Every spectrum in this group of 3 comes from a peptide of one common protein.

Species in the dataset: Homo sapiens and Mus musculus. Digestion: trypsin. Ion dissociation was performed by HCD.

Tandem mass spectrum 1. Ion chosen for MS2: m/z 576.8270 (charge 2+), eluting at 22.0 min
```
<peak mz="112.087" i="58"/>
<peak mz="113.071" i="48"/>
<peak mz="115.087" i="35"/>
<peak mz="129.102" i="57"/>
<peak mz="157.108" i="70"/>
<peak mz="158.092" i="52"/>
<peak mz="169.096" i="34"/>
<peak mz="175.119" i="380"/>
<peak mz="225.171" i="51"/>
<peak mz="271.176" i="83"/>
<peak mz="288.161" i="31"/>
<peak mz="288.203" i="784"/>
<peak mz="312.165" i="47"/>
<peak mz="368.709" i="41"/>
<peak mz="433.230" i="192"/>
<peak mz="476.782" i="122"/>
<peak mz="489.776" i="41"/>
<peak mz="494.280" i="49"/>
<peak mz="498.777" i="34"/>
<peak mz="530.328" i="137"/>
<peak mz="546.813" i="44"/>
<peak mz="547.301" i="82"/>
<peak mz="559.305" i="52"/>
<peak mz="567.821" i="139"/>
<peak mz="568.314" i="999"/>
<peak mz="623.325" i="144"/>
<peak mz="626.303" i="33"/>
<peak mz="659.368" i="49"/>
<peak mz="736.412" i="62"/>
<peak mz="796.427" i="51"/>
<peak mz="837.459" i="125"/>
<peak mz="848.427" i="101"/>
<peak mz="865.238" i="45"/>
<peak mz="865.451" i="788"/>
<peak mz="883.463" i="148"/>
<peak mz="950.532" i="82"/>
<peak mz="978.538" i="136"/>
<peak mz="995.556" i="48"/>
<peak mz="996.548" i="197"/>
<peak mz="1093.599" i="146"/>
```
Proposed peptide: RLSHELELR
Match confidence: 99%
Peak labels: 568.314 is prec-NH3++; 865.451 is b7; 288.203 is y2; 175.119 is y1; 996.548 is y8; 433.230 is b7++; 883.463 is y7; 623.325 is b5; 567.821 is prec-H2O++; 530.328 is y4; 978.538 is b8; 837.459 is a7; 848.427 is b7-NH3; 271.176 is y2-NH3; 157.108 is y1-H2O; 736.412 is b6; 112.087 is imm. R-NH3; 158.092 is y1-NH3; 796.427 is y6; 659.368 is y5; 494.280 is b4; 312.165 is b5++; 368.709 is b6++; 489.776 is b8++; 498.777 is y8++

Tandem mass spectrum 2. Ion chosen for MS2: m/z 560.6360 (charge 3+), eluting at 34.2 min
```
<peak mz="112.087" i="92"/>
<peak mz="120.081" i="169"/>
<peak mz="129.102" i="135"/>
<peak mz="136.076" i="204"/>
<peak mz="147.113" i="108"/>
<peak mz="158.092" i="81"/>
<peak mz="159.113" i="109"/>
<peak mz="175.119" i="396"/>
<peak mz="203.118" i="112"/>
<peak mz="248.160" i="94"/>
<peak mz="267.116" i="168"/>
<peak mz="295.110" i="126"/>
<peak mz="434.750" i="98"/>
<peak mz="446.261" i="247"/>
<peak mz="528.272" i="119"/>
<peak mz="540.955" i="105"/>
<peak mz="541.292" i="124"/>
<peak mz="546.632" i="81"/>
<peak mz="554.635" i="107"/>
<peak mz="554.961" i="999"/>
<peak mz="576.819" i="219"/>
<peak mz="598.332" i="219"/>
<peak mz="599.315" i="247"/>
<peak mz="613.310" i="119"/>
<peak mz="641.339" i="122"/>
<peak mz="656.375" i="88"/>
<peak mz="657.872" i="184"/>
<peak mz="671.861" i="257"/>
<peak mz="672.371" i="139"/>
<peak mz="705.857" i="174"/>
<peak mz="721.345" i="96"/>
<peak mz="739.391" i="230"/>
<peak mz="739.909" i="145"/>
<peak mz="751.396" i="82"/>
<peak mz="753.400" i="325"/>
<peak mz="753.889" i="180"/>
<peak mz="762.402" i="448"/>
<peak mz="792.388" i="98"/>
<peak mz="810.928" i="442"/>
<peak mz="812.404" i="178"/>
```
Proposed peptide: RLEEALRAQQFYR
Match confidence: 99%
Peak labels: 554.961 is prec-NH3+++; 762.402 is y12++; 175.119 is y1; 753.400 is b12++; 671.861 is b11++; 599.315 is b5; 576.819 is y9++; 598.332 is b10++; 136.076 is imm. Y; 753.889 is y12-NH3++; 812.404 is y6; 705.857 is y11++; 120.081 is imm. F; 541.292 is y8++; 641.339 is y10++; 613.310 is y4; 528.272 is b4; 554.635 is prec-H2O+++; 434.750 is b7++; 112.087 is imm. R-NH3; 158.092 is y1-NH3

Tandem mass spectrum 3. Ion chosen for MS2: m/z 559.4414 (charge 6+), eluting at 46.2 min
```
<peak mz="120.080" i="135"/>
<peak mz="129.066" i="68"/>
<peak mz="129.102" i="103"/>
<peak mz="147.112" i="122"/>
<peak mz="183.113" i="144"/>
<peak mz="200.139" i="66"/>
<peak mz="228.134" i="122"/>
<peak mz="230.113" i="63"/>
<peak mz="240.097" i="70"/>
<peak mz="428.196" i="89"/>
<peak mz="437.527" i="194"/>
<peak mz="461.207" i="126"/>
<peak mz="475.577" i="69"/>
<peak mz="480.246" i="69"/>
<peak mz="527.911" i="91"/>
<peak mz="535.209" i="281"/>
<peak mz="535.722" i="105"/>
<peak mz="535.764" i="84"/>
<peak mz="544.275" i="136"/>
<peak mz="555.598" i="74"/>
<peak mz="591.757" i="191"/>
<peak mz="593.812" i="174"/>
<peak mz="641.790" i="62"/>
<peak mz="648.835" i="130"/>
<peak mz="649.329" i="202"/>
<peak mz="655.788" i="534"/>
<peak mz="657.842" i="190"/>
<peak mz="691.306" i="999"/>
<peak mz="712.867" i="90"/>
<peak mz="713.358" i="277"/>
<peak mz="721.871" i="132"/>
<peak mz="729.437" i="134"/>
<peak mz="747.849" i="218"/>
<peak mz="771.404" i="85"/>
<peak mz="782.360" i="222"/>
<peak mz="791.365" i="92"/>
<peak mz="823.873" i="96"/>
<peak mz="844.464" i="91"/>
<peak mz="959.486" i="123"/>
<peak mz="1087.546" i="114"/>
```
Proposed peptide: RHC[Carbamidomethyl]AYEHDIQALSTQVQQVQDDGQRLQK
Match confidence: 99%
Peak labels: 691.306 is b11++; 655.788 is b10++; 713.358 is y12-NH3++; 782.360 is b13-H2O++; 747.849 is b12++; 649.329 is y11-NH3++; 437.527 is b10+++; 591.757 is b9++; 657.842 is y11++; 593.812 is y10++; 544.275 is y9++; 729.437 is y6; 721.871 is y12++; 648.835 is y11-H2O++; 461.207 is b11+++; 959.486 is y8; 147.112 is y1; 228.134 is internal QV; 1087.546 is y9; 129.102 is y1-H2O; 791.365 is b13++; 844.464 is y7; 527.911 is b13+++; 712.867 is y12-H2O++; 771.404 is y13++; 535.764 is y9-NH3++; 480.246 is y8++; 200.139 is internal QV-CO; 230.113 is internal TQ

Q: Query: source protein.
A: Spectrin beta chain (Sptbn2, Q68FG2, Mus musculus).